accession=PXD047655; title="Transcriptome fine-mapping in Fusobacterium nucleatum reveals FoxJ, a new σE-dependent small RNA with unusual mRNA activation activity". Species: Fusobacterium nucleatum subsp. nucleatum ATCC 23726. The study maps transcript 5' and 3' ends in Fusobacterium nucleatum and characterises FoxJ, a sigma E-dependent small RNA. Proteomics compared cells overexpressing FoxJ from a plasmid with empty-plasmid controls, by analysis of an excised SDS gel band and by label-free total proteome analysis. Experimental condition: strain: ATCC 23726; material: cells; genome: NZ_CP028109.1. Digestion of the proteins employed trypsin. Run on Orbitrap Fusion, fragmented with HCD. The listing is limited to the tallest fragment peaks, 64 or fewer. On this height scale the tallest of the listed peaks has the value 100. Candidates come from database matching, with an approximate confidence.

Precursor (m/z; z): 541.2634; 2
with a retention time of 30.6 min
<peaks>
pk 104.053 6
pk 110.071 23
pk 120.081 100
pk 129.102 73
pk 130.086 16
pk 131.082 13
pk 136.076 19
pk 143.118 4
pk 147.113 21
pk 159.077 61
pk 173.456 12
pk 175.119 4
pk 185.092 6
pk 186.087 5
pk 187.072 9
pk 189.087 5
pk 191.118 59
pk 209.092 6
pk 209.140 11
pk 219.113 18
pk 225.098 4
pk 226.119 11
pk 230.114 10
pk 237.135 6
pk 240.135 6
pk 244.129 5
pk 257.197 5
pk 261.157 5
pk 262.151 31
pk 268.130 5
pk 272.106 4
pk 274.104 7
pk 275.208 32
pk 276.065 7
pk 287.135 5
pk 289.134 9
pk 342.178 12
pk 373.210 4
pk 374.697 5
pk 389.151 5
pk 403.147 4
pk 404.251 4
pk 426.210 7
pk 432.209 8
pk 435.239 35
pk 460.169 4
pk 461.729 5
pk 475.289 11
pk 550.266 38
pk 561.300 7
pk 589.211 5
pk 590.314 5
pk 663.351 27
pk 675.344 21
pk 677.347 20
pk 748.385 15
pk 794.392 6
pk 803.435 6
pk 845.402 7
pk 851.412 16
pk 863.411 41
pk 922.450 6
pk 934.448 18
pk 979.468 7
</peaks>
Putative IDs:
- TGAGMLDC(cam)KK picked at isotope +1 (prob. 0.90)
Share of listed intensity explained: 41%
Peaks accounted for:
<peaks>
pk 104.053 6 <imm. M>
pk 110.071 23 <?>
pk 120.081 100 <?>
pk 129.102 73 <y1-H2O>
pk 130.086 16 <y1-NH3>
pk 131.082 13 <a2>
pk 136.076 19 <?>
pk 143.118 4 <?>
pk 147.113 21 <y1>
pk 159.077 61 <b2>
pk 173.456 12 <?>
pk 175.119 4 <?>
pk 185.092 6 <?>
pk 186.087 5 <internal GAG>
pk 187.072 9 <?>
pk 189.087 5 <?>
pk 191.118 59 <?>
pk 209.092 6 <?>
pk 209.140 11 <?>
pk 219.113 18 <?>
pk 225.098 4 <?>
pk 226.119 11 <?>
pk 230.114 10 <b3>
pk 237.135 6 <?>
pk 240.135 6 <?>
pk 244.129 5 <?>
pk 257.197 5 <y2-H2O>
pk 261.157 5 <?>
pk 262.151 31 <?>
pk 268.130 5 <?>
pk 272.106 4 <?>
pk 274.104 7 <?>
pk 275.208 32 <y2>
pk 276.065 7 <?>
pk 287.135 5 <b4>
pk 289.134 9 <?>
pk 342.178 12 <?>
pk 373.210 4 <?>
pk 374.697 5 <?>
pk 389.151 5 <internal LDC(cam)>
pk 403.147 4 <?>
pk 404.251 4 <?>
pk 426.210 7 <y7²⁺>
pk 432.209 8 <?>
pk 435.239 35 <y3>
pk 460.169 4 <?>
pk 461.729 5 <y8²⁺>
pk 475.289 11 <?>
pk 550.266 38 <y4>
pk 561.300 7 <?>
pk 589.211 5 <?>
pk 590.314 5 <?>
pk 663.351 27 <y5>
pk 675.344 21 <?>
pk 677.347 20 <?>
pk 748.385 15 <?>
pk 794.392 6 <y6>
pk 803.435 6 <?>
pk 845.402 7 <?>
pk 851.412 16 <y7>
pk 863.411 41 <?>
pk 922.450 6 <y8>
pk 934.448 18 <?>
pk 979.468 7 <y9>
</peaks>